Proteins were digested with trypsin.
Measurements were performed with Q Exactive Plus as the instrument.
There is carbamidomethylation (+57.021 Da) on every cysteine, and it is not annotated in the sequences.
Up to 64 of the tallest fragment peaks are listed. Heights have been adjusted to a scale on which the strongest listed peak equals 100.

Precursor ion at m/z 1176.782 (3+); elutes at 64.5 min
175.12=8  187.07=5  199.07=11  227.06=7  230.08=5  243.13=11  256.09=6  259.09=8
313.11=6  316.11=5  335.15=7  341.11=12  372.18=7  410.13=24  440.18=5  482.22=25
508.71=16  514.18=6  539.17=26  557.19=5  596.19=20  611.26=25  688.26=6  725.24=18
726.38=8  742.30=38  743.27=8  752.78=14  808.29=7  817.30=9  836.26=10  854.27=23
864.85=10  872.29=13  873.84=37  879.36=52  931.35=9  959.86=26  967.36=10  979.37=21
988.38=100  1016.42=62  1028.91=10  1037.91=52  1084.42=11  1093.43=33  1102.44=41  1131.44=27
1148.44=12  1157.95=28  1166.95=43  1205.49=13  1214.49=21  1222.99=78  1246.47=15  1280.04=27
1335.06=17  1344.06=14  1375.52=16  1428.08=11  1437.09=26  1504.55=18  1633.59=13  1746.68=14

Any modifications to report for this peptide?
Yes, report phosphorylation on S4.

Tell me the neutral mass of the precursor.
3527.324 Da, obtained as 3 × (m/z − 1.00728).

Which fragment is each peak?
175.12 y(1) +R
335.15 y(2) +C
482.22 y(3) +F
611.26 y(4) +E
742.30 y(5) +M
879.36 y(6) +H
440.18 y(6)^2
1016.42 y(7) +H
508.71 y(7)^2
1131.44 y(8) +D
1246.47 y(9) +D
1375.52 y(10) +E
688.26 y(10)^2
1504.55 y(11) +E
752.78 y(11)^2
1633.59 y(12) +E
817.30 y(12)^2
1746.68 y(13) +L
873.84 y(13)^2
931.35 y(14)^2 +D
959.86 y(15)^2 +G
988.38 y(16)^2 +G
1037.91 y(17)^2 +V
1102.44 y(18)^2 +E
1166.95 y(19)^2 +E
1280.04 y(21)^2 +IL
808.29 y(12)-H2O^2
864.85 y(13)-H2O^2
979.37 y(16)-H2O^2
1028.91 y(17)-H2O^2
1093.43 y(18)-H2O^2
1157.95 y(19)-H2O^2
1214.49 y(20)-H2O^2
227.06 b(2)-H2O
341.11 b(3)-H2O
557.19 b(5)-H3PO4
872.29 b(8)-H3PO4
187.07 int. EG
230.08 int. DN
243.13 int. EI
259.09 int. EE
316.11 int. EGE
372.18 int. EEI

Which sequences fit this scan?
EDNS[Phospho]EGEEILEEVGGDLEEEDDHHMEFCR [0.99]

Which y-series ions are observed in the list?
y1, y2, y3, y4, y5, y6, y7, y8, y9, y10, y11, y12, y13, y14, y15, y16, y17, y18, y19 and y21.